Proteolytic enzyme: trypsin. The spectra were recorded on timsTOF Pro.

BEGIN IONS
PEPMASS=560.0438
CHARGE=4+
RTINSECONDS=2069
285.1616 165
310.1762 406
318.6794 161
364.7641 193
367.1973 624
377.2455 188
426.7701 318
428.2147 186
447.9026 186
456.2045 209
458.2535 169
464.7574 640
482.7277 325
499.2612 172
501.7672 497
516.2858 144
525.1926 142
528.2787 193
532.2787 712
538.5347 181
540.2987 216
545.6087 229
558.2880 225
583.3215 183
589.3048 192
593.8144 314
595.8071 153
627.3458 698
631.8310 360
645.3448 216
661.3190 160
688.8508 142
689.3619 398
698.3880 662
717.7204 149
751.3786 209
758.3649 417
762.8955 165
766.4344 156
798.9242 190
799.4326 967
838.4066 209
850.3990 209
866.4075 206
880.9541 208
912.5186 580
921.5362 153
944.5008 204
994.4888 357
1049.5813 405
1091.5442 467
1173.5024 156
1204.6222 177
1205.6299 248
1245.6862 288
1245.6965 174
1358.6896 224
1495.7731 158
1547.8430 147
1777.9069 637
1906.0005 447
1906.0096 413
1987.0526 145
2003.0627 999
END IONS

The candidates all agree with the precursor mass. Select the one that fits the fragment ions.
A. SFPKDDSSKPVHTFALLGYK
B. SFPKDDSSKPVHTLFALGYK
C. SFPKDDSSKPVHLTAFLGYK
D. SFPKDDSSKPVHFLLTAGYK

SFPKDDSSKPVHLTAFLGYK, labeled C. The matched b and y ions number 9 for A, 10 for B, 12 for C and 9 for D.

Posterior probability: 99%
Annotated peaks:
  310.1762 y2
  367.1973 y3
  627.3458 y5
  698.3880 y6
  799.4326 y7
  912.5186 y8
  1049.5813 y9
  1245.6965 y11
  1547.8430 y14
  1777.9069 y16
  1906.0096 y17
  2003.0627 y18
  516.2858 y9-H2O++
  880.9541 y16-NH3++
  944.5008 y17-H2O++